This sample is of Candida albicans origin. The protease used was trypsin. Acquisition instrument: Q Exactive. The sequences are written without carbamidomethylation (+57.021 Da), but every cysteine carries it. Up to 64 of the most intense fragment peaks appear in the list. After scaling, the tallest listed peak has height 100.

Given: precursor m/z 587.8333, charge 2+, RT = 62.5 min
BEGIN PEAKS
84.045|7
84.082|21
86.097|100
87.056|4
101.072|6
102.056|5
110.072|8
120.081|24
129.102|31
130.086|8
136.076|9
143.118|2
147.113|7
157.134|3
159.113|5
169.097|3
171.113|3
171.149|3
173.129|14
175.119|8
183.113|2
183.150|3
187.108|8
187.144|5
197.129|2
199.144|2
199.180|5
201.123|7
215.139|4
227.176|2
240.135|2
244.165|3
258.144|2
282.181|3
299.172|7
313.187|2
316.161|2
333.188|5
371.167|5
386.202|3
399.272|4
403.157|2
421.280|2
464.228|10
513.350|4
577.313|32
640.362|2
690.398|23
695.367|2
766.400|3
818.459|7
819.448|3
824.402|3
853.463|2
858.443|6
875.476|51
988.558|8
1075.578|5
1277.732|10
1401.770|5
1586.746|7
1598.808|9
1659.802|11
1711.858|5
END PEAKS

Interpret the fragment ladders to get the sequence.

A neutral mass of 1173.652 Da follows from the precursor at m/z 587.8333 with charge 2+.

y ions, from the C-terminus, starting at water plus a proton (19.018):
y1 175.119: +156.101 = R
y3 333.188: +158.069 = a gap (could be A + S, or G + T, in either order)
y4 464.228: +131.040 = M
y5 577.313: +113.085 = L/I
y6 690.398: +113.085 = L/I
y7 818.459: +128.061 = Q
y8 875.476: +57.017 = G
y9 988.558: +113.082 = L/I
The last y ion falls 186.10 short of MH+, which corresponds to a gap (could be S + V, in either order)

So far the sequence reads (186.10 Da)LGQLLM(158.069 Da)R, with masses in place of the unread parts. Mass does not tell L from I, so L stands for either.

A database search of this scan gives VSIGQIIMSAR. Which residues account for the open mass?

Gap 186.10 -> VS (186.100)
Gap 158.069 -> SA (158.069)
Peptide mass: 1173.654 Da (calculated).

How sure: 99%
Peak assignments: 175.119 y1, 333.188 y3, 464.228 y4, 577.313 y5, 690.398 y6, 818.459 y7, 875.476 y8, 988.558 y9, 187.108 b2, 316.161 y3-NH3, 858.443 y8-NH3, 169.097 b2-H2O, 282.181 b3-H2O, 159.113 a2, 143.118 IG-CO internal, 171.113 IG internal, 173.129 SI-CO internal, 183.113 SI-H2O internal, 199.180 II-CO internal, 201.123 SI internal, 227.176 II internal, 240.135 SIG-H2O internal, 258.144 SIG internal, 299.172 IGQ internal, 386.202 SIGQ internal, 84.045 Q-NH3 immonium, 86.097 L/I immonium, 101.072 Q immonium